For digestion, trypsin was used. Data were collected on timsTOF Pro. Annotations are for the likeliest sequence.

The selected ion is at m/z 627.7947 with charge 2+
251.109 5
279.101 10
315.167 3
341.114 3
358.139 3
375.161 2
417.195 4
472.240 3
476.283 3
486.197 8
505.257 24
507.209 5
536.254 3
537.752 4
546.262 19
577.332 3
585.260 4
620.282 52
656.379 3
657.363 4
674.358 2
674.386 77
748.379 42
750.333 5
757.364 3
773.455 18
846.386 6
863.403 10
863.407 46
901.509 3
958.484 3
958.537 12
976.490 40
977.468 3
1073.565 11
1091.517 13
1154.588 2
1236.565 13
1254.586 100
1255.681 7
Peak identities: {"505.257": "y4", "620.282": "y5", "748.379": "y6", "863.403": "y7", "976.490": "y8", "1091.517": "y9", "546.262": "y9++", "279.101": "b2", "507.209": "b4", "750.333": "b6", "417.195": "y3-NH3", "846.386": "y7-NH3", "958.484": "y8-H2O", "537.752": "y9-NH3++", "1254.586": "parent", "315.167": "int. KDA", "472.240": "int. DLDK"}
Proposed peptide: YDLDKDAC(+57.02)VR
Probability correct: 99%
Elemental formula: C52H83N15O19S | Theoretical neutral mass: 1253.5710 Da | Share of listed intensity explained: 59% | Measured neutral mass: 1253.575 Da